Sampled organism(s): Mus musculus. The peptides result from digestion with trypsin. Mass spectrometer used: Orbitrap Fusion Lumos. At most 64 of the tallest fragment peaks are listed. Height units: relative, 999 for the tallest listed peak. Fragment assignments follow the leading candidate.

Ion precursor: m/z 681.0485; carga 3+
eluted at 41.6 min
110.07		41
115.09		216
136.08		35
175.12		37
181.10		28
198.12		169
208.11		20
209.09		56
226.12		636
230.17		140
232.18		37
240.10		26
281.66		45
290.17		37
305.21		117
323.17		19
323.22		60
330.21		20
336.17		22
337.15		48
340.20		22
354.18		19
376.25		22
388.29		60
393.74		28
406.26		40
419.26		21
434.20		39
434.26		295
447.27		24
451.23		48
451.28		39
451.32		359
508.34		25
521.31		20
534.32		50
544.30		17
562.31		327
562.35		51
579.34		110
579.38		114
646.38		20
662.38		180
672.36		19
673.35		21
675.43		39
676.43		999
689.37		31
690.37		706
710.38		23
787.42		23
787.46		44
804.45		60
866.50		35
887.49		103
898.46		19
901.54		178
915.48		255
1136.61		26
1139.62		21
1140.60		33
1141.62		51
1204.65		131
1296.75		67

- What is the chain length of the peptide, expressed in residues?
  The peptide has 12 residues.

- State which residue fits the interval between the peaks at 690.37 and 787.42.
  With a residue mass of 97.05, proline (P) matches the gap of 97.05.

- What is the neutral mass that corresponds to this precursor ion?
  M = (m/z − 1.00728) × 3 = 2040.124 Da.

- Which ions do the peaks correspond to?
  y1 +K(tmtpro)	451.32
y2 +Q	579.38
y3 +P	676.43
y5 +PQ	901.54
b1 +(tmtpro)-E	434.26
b2 +Q	562.31
b3 +Q	690.37
b4 +P	787.42
b5 +Q	915.48
b7 +PQ	1140.60
y2-NH3	562.35
y3-NH3++	330.21
y4-NH3	787.46
b2-H2O	544.30
b3-H2O	672.36
b3-NH3	673.35
b5-NH3	898.46
a1	406.26
a2	534.32
a3	662.38
a5	887.49
int QP-CO	198.12
int QP	226.12
int PQP	323.17
int QQP	354.18
int QPQP	451.23
cleaved tag	305.21

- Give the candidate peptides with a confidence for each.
  * (tmtpro)-EQQPQPQPQPQK(tmtpro): 0.99